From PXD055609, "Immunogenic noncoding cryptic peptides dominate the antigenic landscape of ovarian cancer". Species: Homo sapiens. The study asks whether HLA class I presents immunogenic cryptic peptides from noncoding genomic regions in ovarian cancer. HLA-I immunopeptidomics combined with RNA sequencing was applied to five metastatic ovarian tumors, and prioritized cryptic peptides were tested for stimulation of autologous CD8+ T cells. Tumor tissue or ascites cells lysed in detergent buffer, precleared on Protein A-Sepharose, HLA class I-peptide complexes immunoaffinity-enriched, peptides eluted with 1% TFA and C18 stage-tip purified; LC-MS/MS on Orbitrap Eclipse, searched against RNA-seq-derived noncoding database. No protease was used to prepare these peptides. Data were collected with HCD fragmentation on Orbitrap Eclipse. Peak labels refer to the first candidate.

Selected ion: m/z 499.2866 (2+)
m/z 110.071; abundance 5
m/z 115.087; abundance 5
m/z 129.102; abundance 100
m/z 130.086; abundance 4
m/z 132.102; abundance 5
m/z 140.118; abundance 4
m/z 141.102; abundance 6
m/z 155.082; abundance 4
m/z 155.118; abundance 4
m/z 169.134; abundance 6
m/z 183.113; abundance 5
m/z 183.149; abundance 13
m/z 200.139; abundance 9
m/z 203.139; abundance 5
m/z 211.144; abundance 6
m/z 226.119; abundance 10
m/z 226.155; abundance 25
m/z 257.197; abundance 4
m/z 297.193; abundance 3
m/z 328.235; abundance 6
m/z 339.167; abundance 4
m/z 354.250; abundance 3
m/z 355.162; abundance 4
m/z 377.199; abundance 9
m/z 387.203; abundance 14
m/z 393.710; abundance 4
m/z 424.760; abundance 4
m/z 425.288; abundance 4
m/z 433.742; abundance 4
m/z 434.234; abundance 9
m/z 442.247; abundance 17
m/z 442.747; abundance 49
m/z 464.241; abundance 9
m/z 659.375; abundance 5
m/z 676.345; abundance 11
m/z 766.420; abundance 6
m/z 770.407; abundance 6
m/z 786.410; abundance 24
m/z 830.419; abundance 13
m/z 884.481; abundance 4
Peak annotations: 132.102 y1 +L, 203.139 y2 +A, 659.375 y6, 884.481 y8 +PQ, 442.747 y8(2+), 211.144 b2 +LP, 433.742 b8(2+), 770.407 y7-NH3, 434.234 y8-NH3(2+), 183.149 a2, 355.162 int(PQE)
Suggested sequence: LPQEAKQAL (99%)
Modified residues: none | Formula: C44H76N12O14 | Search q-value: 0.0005 | Taxon: Homo sapiens | Observed mass: 996.559 Da | Residues whose order the peaks leave open: E4-Q7